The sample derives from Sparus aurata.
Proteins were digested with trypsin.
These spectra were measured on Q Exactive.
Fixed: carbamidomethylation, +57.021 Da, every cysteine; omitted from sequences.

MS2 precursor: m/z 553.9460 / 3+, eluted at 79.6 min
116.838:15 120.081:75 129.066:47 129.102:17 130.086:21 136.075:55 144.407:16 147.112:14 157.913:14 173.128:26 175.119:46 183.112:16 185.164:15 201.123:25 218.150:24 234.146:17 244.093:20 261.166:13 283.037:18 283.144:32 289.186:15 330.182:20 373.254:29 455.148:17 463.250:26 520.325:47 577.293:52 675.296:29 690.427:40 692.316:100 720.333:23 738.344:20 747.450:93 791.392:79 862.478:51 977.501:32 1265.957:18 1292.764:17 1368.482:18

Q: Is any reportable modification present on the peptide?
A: No modification to report.

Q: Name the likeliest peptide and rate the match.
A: VTFYGSTLVDNSSAAK (confidence 0.99)

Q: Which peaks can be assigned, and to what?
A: 147.112 [y1], 218.150 [y2], 289.186 [y3], 463.250 [y5], 577.293 [y6], 692.316 [y7], 791.392 [y8], 201.123 [b2], 129.102 [y1-H2O], 130.086 [y1-NH3], 675.296 [y7-NH3], 183.112 [b2-H2O], 330.182 [b3-H2O], 738.344 [b7-H2O], 173.128 [a2], 120.081 [immonium F], 136.075 [immonium Y]

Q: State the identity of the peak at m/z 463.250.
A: m/z: 463.250 | Ion: y5 | Description: the last 5 residues (SSAAK), charge 1+

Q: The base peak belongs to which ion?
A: The ion y7 gives the peak at m/z 692.316; it corresponds to the last 7 residues (DNSSAAK), charge 1+.

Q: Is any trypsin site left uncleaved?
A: There are none.

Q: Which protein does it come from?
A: Aldehyde dehydrogenase 1 family member L1 (ALDH1L1, A0A671UEE5), residues 262 to 277.